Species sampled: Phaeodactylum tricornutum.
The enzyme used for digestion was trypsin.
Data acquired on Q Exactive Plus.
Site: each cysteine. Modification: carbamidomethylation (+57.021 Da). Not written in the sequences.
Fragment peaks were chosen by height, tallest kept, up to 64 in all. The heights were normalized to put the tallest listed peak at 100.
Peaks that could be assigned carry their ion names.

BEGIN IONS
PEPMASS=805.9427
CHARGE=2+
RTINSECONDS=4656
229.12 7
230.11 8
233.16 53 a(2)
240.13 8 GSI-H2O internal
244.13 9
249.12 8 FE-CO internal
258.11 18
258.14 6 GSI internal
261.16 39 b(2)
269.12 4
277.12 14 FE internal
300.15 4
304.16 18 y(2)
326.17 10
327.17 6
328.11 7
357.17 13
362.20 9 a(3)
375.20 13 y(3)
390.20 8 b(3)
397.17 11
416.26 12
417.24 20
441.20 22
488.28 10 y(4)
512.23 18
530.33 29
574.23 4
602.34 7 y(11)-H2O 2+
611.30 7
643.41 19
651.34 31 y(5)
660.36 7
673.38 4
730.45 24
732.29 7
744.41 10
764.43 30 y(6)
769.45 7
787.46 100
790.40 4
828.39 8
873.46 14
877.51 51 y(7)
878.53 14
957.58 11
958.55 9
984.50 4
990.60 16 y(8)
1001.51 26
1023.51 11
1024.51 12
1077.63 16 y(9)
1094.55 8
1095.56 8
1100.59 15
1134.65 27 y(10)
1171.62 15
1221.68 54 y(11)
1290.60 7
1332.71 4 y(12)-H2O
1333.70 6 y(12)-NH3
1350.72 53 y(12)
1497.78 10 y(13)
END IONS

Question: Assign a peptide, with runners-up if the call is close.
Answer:
#1 IFESGSILLYLAER (99%)
Probably mixed in: GAEVVDFDWGNEASFENALSGAK, charge 3, m/z 805.04; its peaks: b(3) 258.11, b(4) 357.17, y(7) 660.36, y(10) 1023.51